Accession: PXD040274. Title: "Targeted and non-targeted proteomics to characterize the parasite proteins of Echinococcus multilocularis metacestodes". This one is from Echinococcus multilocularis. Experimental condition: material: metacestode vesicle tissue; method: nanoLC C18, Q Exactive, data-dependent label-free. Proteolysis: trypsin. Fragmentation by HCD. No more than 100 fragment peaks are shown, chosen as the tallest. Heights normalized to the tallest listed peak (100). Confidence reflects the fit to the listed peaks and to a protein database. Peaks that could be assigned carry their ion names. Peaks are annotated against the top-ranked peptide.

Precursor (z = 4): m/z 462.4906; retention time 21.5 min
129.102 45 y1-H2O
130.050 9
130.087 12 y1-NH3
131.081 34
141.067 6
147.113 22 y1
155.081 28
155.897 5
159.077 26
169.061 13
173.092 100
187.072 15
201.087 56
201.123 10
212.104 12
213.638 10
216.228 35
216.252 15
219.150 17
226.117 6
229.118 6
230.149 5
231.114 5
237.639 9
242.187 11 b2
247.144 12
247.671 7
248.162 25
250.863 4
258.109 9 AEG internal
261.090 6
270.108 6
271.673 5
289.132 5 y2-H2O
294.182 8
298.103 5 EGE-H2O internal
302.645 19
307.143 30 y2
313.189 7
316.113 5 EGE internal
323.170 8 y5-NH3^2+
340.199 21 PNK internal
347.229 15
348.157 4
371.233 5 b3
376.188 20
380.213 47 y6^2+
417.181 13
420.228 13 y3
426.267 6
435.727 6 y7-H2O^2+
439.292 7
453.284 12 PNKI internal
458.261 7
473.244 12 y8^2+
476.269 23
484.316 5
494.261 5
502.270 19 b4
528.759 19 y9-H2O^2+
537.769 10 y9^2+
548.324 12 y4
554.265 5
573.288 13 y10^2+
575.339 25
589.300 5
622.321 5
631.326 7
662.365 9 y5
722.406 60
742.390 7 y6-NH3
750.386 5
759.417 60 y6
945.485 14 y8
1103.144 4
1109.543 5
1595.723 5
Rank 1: LKEMLSAEGEPNKIC[+57.0215]K
Posterior probability: 0.99
Modified residues: carbamidomethylation on C15; Elemental formula: C78H135N21O26S2; Monoisotopic mass: 1845.9329 Da; Intensity explained: 36%; Species: Echinococcus multilocularis; Residues whose order the peaks leave open: L1-K2, L5-S6, G9-E10